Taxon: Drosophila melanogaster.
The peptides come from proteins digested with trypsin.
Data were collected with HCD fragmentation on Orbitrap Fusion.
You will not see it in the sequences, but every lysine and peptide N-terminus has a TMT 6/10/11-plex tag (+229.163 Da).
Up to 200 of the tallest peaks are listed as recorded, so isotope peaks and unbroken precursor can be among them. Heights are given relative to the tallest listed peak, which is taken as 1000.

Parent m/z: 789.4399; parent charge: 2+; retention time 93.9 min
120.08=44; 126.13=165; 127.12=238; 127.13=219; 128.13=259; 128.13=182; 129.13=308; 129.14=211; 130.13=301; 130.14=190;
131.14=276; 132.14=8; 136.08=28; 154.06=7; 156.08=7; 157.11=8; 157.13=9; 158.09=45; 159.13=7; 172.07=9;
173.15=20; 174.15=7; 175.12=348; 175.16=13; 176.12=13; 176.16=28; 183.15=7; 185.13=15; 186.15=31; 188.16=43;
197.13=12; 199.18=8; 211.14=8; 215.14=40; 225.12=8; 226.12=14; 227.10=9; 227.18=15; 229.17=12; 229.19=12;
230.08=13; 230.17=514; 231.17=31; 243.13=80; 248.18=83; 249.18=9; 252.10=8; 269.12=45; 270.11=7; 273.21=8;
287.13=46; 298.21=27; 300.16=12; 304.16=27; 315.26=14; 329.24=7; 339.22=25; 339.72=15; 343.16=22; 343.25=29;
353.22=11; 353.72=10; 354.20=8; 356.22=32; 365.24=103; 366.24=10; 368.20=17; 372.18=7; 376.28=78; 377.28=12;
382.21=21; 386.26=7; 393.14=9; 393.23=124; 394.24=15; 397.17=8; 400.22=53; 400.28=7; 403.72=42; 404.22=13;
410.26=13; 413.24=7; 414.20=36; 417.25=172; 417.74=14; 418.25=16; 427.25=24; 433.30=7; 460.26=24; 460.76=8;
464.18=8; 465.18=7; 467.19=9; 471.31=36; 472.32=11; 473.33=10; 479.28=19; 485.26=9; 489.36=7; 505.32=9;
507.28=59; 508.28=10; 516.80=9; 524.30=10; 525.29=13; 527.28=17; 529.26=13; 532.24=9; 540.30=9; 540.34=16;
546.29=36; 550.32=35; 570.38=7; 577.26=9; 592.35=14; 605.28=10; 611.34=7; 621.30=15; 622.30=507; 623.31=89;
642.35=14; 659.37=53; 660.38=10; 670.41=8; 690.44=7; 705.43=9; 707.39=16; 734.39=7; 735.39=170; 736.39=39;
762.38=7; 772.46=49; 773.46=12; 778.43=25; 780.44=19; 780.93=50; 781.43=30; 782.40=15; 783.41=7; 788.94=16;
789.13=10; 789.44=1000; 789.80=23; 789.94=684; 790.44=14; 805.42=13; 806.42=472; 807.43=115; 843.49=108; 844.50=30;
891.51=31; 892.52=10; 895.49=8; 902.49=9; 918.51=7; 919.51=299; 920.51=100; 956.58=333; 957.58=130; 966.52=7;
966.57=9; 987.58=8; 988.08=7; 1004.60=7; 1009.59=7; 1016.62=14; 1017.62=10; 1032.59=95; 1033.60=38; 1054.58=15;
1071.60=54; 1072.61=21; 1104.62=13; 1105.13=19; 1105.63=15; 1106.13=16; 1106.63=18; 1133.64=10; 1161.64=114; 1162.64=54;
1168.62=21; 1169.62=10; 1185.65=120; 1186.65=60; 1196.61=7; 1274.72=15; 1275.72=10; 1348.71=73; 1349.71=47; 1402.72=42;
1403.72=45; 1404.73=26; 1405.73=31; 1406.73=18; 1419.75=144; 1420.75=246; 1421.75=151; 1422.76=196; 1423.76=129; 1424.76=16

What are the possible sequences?
- YNDIAILELER | 99%

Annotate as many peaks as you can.
175.12: y1 | 304.16: y2 | 417.25: y3 | 546.29: y4 | 659.37: y5 | 772.46: y6 | 843.49: y7 | 956.58: y8 | 1071.60: y9 | 1185.65: y10 | 393.23: b1 | 507.28: b2 | 622.30: b3 | 735.39: b4 | 806.42: b5 | 919.51: b6 | 1032.59: b7 | 1161.64: b8 | 1274.72: b9 | 157.11: y1-H2O | 158.09: y1-NH3 | 287.13: y2-NH3 | 400.22: y3-NH3 | 529.26: y4-NH3 | 642.35: y5-NH3 | 1054.58: y9-NH3 | 1168.62: y10-NH3 | 605.28: b3-NH3 | 902.49: b6-NH3 | 365.24: a1 | 479.28: a2 | 707.39: a4 | 778.43: a5 | 891.51: a6 | 1004.60: a7 | 1133.64: a8 | 780.44: p-H2O^2 | 780.93: p-NH3^2 | 789.44: p^2 | 157.13: int IA-CO | 185.13: int IA | 199.18: int IL-CO | 215.14: int LE-CO | 225.12: int LE-H2O | 227.18: int IL | 230.08: int ND | 243.13: int LE | 298.21: int IAI | 300.16: int DIA | 343.16: int NDI | 356.22: int ILE | 372.18: int ELE | 413.24: int DIAI | 414.20: int NDIA | 427.25: int AILE | 485.26: int LELE | 136.08: immonium Y | 230.17: intact tag | 126.13: tag reporter | 127.12: tag reporter | 127.13: tag reporter | 128.13: tag reporter | 128.13: tag reporter | 129.13: tag reporter | 129.14: tag reporter | 130.13: tag reporter | 130.14: tag reporter | 131.14: tag reporter | 132.14: tag reporter isotope | 176.12: y1 isotope | 231.17: intact tag isotope | 366.24: a1 isotope | 394.24: b1 isotope | 418.25: y3 isotope | 508.28: b2 isotope | 623.31: b3 isotope | 660.38: y5 isotope | 736.39: b4 isotope | 773.46: y6 isotope | 781.43: p-NH3^2 isotope | 789.94: p^2 isotope | 790.44: p^2 2nd isotope | 807.43: b5 isotope | 844.50: y7 isotope | 892.52: a6 isotope | 920.51: b6 isotope | 957.58: y8 isotope | 1033.60: b7 isotope | 1072.61: y9 isotope | 1162.64: b8 isotope | 1169.62: y10-NH3 isotope | 1186.65: y10 isotope | 1275.72: b9 isotope

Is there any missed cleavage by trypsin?
There are none.

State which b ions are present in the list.
b1, b2, b3, b4, b5, b6, b7, b8 and b9.

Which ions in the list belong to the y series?
y1, y2, y3, y4, y5, y6, y7, y8, y9 and y10.

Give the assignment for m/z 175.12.
The identity of the m/z 175.12 peak is y1: the last residue (R), charge 1+.